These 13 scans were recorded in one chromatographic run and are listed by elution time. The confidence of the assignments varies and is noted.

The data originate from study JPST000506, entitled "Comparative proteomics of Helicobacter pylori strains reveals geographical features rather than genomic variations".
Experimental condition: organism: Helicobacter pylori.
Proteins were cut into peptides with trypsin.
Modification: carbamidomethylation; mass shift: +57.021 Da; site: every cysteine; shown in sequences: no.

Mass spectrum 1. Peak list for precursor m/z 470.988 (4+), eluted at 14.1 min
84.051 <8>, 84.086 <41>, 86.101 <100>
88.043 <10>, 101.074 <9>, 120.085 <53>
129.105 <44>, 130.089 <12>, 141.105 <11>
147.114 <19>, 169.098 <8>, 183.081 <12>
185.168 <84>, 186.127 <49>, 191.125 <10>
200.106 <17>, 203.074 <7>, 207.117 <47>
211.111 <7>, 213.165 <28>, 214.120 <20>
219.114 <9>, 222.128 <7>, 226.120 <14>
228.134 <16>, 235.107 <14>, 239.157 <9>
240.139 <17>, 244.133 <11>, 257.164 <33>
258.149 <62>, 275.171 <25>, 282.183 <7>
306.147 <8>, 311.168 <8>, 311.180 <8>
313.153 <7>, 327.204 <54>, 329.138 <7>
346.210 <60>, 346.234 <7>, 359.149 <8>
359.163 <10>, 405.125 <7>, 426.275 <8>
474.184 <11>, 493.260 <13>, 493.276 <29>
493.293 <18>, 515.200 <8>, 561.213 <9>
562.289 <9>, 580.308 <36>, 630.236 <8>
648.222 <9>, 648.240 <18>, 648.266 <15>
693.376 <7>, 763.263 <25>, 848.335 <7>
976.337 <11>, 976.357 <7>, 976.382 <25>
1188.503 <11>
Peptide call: VINVDSSDKDDLSFAQK
Reliability: 99%
Chemical formula: C80H129N21O31
Calculated mass: 1879.9163 Da
Identified fragments:
mz,ion
101.074,Q immonium
129.105,y1-H2O
130.089,y1-NH3
147.114,y1
185.168,a2
213.165,b2
257.164,y2-H2O
258.149,y2-NH3
275.171,y2
306.147,int SFA
327.204,b3
346.210,y3
405.125,int DSSD
426.275,b4
474.184,int DKDD
493.276,y4
562.289,y5-H2O
580.308,y5
693.376,y6
1188.503,b11

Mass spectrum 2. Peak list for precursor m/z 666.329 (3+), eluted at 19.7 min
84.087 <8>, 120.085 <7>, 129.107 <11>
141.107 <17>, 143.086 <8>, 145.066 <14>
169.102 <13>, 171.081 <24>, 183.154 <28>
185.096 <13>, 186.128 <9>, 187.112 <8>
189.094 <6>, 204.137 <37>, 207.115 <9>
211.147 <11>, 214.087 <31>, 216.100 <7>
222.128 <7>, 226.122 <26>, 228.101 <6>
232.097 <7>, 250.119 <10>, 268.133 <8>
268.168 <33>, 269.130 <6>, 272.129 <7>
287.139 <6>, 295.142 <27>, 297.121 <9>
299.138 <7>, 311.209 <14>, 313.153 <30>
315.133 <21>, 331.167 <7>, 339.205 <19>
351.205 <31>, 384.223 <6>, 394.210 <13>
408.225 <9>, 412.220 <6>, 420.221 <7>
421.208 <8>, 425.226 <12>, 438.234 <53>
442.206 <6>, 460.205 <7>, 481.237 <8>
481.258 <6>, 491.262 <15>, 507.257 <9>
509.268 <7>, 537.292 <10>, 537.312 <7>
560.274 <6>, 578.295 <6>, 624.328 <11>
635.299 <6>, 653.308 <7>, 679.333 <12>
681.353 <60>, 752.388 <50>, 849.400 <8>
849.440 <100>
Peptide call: SGSTPLGASTSTTPAGSVSFGK
Reliability: 90%
Chemical formula: C84H137N23O33
Calculated mass: 1995.9749 Da
Identified fragments:
mz,ion
145.066,b2
187.112,y2-NH3
204.137,y2
211.147,int PL
214.087,b3-H2O
216.100,int GAS
226.122,int PAG
232.097,b3
268.168,int PLG
313.153,int PAGS
315.133,b4-H2O
339.205,int PLGA
351.205,y3
412.220,int PAGSV
420.221,y4-H2O
421.208,y4-NH3
425.226,y9++
438.234,y4
537.312,y5
624.328,y6
653.308,b8-H2O
681.353,y7
752.388,y8
849.440,y9

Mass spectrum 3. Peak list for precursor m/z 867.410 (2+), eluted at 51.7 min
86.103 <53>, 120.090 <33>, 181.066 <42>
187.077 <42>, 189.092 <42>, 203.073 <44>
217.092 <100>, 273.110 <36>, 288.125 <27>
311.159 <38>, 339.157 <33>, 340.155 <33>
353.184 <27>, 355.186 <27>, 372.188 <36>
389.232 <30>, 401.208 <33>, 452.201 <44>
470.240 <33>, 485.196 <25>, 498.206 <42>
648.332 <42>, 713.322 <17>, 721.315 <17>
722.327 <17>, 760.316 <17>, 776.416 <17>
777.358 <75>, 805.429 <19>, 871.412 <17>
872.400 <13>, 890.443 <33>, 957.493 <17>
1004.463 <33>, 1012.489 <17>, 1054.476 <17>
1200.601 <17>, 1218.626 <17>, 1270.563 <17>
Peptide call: SEIGETLNIECVQNK
Reliability: 45%
Close rivals: SELGETLNIECVQNK (prob. 45%)
These differ only by I and L, which have the same mass.
Identified fragments (top candidate):
mz,ion
189.092,a2
288.125,int GET
372.188,y3-NH3
401.208,int IGET
777.358,y6
890.443,y7
957.493,b9
1200.601,y10-H2O
1218.626,y10

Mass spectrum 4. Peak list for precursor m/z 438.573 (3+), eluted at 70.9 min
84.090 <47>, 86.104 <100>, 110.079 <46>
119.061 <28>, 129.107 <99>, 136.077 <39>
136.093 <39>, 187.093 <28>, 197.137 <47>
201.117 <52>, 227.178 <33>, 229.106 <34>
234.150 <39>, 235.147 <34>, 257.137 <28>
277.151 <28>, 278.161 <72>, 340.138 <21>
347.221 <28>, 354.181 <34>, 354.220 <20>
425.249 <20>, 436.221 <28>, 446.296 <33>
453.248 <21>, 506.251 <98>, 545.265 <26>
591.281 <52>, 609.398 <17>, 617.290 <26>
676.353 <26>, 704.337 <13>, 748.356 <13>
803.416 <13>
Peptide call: AANPVLLEPMMK
Reliability: 90%
Chemical formula: C58H100N14O16S2
Calculated mass: 1312.6883 Da
Identified fragments:
mz,ion
278.161,y2
354.181,b4
425.249,a5
436.221,b5-NH3
453.248,b5
506.251,y4
617.290,y5-H2O

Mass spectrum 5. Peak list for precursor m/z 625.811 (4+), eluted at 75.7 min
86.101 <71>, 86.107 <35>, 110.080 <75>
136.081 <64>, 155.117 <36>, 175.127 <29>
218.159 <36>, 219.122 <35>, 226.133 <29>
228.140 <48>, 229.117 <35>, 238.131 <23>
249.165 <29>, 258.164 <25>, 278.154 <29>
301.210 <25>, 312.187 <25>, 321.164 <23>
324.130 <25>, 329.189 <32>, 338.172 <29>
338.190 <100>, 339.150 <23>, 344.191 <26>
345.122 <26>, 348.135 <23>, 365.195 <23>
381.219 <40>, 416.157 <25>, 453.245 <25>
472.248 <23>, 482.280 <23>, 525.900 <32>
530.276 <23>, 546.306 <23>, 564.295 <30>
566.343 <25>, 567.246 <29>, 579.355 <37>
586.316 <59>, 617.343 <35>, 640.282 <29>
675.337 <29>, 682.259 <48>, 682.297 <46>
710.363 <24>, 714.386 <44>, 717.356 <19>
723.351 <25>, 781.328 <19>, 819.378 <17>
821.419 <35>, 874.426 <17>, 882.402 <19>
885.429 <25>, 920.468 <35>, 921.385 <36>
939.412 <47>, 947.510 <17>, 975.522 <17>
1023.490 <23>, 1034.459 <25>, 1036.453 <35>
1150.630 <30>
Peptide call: SGLALNHQVMVLNSPGTVDNDYR
Reliability: 99%
Chemical formula: C106H170N32O36S
Calculated mass: 2499.2176 Da
Identified fragments:
mz,ion
321.164,y2-NH3
329.189,b4
338.190,y2
365.195,int LNH
567.246,y4
675.337,b7-H2O
682.297,y5
781.328,y6
821.419,b8
882.402,y7
920.468,b9
921.385,y8-H2O
939.412,y8
1036.453,y9
1150.630,b11

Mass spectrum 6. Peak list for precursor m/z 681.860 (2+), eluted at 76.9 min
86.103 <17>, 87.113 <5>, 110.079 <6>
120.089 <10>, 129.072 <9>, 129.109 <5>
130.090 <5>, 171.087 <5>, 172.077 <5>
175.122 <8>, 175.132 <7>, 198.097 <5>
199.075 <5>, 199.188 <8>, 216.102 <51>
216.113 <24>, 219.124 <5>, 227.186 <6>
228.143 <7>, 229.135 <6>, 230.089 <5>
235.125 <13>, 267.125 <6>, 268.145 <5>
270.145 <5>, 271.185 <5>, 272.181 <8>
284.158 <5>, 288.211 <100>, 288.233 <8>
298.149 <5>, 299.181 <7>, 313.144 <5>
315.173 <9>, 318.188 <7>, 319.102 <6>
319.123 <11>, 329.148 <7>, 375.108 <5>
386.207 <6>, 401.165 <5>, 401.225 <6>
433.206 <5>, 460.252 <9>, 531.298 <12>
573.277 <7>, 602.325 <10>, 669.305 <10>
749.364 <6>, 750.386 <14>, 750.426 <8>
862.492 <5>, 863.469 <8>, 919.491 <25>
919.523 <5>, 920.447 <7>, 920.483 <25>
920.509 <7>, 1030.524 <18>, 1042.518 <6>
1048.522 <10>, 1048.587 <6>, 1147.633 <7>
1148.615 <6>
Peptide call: TNVEGLFAAGDIR
Reliability: 98%
Chemical formula: C59H95N17O20
Calculated mass: 1361.6939 Da
Identified fragments:
mz,ion
175.122,y1
198.097,b2-H2O
199.075,b2-NH3
216.102,b2
271.185,y2-NH3
288.211,y2
298.149,b3-NH3
315.173,b3
318.188,int GLF
386.207,y3-NH3
460.252,y4
531.298,y5
602.325,y6
862.492,y8
919.491,y9
920.483,y9 M+1
1030.524,y10-H2O
1048.587,y10
1147.633,y11

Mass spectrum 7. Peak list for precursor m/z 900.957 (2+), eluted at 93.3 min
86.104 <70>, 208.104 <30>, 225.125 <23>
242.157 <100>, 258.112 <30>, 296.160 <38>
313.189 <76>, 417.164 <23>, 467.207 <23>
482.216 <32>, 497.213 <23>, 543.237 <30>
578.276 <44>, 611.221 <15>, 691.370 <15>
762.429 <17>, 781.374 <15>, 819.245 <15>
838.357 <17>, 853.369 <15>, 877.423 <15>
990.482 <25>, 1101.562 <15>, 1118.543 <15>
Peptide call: IQALQEQIDALSSQEK
Reliability: 99%
Chemical formula: C76H129N21O29
Calculated mass: 1799.9265 Da
Identified fragments:
mz,ion
225.125,b2-NH3
242.157,b2
258.112,int QE
296.160,b3-NH3
313.189,b3
578.276,y5
691.370,y6
762.429,y7
877.423,y8
990.482,y9
1101.562,y10-NH3
1118.543,y10

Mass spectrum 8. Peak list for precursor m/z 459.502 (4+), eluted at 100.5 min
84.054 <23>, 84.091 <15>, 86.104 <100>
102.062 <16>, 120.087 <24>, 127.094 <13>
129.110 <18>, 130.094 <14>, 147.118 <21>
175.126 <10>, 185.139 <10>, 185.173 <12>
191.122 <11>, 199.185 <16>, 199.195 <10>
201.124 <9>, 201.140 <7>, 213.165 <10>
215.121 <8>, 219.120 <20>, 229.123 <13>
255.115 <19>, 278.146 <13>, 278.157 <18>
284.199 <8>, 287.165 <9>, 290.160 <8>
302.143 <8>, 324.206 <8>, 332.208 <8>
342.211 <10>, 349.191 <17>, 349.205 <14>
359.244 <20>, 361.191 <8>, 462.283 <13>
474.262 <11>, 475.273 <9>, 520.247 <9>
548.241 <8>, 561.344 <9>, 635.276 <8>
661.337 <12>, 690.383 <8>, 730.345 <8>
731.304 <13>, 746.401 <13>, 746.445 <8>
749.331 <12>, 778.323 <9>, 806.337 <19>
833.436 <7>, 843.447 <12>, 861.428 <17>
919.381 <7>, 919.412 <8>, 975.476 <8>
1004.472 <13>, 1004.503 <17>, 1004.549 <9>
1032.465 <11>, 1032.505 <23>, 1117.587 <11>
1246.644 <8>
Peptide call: IIDRFESNGLEVIAMK
Reliability: 99%
Chemical formula: C81H135N21O25S
Calculated mass: 1833.9659 Da
Identified fragments:
mz,ion
147.118,y1
199.185,a2
278.157,y2
342.211,b3
349.191,y3
462.283,y4
561.344,y5
690.383,y6
843.447,b7-H2O
861.428,b7
975.476,b8
1032.505,b9

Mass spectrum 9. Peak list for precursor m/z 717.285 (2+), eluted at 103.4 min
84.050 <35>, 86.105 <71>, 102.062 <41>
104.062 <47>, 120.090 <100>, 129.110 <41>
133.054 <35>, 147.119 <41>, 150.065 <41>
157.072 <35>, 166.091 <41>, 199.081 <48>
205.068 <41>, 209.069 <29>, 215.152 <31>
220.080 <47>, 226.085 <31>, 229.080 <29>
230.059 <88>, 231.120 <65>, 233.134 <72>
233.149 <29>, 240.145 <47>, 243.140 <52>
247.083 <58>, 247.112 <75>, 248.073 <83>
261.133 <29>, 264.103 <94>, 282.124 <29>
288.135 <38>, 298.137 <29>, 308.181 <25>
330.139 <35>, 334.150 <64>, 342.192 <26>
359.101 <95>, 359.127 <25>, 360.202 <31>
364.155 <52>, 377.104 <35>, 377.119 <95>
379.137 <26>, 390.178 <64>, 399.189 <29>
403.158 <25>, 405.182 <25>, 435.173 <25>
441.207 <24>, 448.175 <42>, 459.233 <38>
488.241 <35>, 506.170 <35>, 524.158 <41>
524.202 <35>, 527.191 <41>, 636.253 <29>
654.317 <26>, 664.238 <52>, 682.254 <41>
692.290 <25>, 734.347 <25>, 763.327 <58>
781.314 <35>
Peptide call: CSEFASVM(+15.99)IENM
Reliability: 99%
Chemical formula: C58H92N14O22S3
Calculated mass: 1432.5673 Da
Identified fragments:
mz,ion
150.065,y1
220.080,a2
230.059,b2-H2O
247.083,y2-NH3
248.073,b2
264.103,y2
334.150,int SVM(+15.99)
359.101,b3-H2O
360.202,int VM(+15.99)I
364.155,int SEF
377.119,b3
390.178,int M(+15.99)IE
405.182,int ASVM(+15.99)
506.170,b4-H2O
524.202,b4
636.253,y5-NH3
664.238,b6-H2O
682.254,b6
734.347,y6-H2O
763.327,b7-H2O
781.314,b7

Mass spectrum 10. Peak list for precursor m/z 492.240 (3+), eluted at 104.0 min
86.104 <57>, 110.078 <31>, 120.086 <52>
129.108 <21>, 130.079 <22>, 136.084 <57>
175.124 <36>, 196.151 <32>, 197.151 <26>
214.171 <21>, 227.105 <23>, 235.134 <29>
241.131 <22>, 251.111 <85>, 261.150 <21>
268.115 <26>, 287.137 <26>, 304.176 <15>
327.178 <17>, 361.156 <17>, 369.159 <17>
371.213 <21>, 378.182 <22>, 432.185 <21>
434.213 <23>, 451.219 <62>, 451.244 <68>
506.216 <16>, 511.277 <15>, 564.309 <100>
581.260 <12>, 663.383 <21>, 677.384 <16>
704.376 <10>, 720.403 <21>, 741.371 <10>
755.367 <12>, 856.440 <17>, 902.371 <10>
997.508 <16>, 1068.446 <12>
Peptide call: DYAQGGYGVLFER
Reliability: 99%
Chemical formula: C67H95N17O21
Calculated mass: 1473.6888 Da
Identified fragments:
mz,ion
175.124,y1
287.137,y2-NH3
434.213,y3-NH3
451.219,y3
564.309,y4
663.383,y5
720.403,y6
997.508,y9

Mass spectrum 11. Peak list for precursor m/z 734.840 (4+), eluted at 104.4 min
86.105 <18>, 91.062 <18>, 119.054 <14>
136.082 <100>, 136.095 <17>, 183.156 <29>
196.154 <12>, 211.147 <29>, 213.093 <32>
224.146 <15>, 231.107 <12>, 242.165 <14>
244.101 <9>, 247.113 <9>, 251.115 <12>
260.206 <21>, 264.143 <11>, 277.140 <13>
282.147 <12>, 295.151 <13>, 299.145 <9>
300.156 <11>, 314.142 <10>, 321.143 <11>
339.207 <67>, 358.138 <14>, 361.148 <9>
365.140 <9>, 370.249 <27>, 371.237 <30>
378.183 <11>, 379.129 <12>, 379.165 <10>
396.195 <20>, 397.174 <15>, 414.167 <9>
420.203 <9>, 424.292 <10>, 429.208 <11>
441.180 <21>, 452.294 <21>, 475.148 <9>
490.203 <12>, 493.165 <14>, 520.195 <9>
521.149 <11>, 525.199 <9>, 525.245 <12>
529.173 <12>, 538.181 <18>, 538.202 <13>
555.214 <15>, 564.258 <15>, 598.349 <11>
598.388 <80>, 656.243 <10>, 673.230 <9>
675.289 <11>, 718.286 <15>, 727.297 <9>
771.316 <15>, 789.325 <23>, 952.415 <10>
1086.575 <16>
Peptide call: NPTTEYTYPDGNGNYYSGGSSIPIQLK
Reliability: 60%
Identified fragments:
mz,ion
260.206,y2
282.147,int PTT-H2O
295.151,b3-H2O
300.156,int PTT
339.207,int PIQ
365.140,int YSGG
370.249,y3-H2O
371.237,y3-NH3
396.195,b4-H2O
397.174,b4-NH3
414.167,int YYS
441.180,int NYY
452.294,int IPIQ
525.245,b5-H2O
555.214,int PDGNGN
598.388,y5
789.325,b7-H2O
952.415,b8-H2O
1086.575,y11

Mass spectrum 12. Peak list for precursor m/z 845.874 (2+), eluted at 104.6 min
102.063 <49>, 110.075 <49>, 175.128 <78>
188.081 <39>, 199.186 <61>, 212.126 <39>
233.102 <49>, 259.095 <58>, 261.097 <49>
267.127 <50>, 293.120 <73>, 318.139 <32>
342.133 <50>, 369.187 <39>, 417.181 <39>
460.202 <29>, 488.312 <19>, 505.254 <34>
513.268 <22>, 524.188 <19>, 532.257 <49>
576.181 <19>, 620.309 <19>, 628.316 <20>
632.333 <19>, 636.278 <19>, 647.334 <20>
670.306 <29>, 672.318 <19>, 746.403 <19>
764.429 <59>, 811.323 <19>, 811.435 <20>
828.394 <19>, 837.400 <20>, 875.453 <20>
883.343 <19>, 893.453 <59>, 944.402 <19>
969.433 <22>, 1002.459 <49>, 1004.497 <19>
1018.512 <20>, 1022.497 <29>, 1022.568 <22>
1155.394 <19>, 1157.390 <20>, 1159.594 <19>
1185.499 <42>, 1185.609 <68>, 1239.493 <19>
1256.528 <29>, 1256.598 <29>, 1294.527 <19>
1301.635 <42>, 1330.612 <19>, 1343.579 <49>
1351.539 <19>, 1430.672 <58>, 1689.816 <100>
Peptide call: MESSAYEEEFLLSR
Reliability: 99%
Chemical formula: C73H111N17O27S
Calculated mass: 1689.7556 Da
Identified fragments:
mz,ion
233.102,a2
261.097,b2
488.312,y4
620.309,y10-NH3++
672.318,y11++
746.403,y6-H2O
764.429,y6
837.400,precursor-NH3++
875.453,y7-H2O
893.453,y7
1004.497,y8-H2O
1022.497,y8
1185.609,y9
1256.598,y10
1343.579,y11
1430.672,y12

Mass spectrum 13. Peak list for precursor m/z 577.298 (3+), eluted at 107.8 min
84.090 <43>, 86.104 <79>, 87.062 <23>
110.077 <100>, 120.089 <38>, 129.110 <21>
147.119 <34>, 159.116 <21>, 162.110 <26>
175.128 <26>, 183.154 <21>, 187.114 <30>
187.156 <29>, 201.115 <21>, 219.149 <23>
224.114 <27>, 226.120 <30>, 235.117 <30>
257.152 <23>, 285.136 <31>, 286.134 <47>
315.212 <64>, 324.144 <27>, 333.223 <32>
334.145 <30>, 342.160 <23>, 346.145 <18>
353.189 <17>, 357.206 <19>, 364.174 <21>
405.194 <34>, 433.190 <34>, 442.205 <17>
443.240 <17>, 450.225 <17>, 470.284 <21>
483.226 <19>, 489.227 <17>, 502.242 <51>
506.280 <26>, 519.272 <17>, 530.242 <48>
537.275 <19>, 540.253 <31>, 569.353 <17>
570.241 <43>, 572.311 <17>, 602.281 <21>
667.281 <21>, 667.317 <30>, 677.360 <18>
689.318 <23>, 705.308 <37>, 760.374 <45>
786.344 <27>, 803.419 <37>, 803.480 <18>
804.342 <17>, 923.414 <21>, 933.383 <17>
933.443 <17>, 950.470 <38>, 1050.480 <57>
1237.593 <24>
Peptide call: IPPMGFHFSFVHSVK
Reliability: 90%
Chemical formula: C84H120N20O18S
Calculated mass: 1728.8810 Da
Identified fragments:
mz,ion
147.119,y1
183.154,a2
315.212,y3-H2O
333.223,y3
470.284,y4
569.353,y5
572.311,b10-H2O++
760.374,y13++
803.480,y7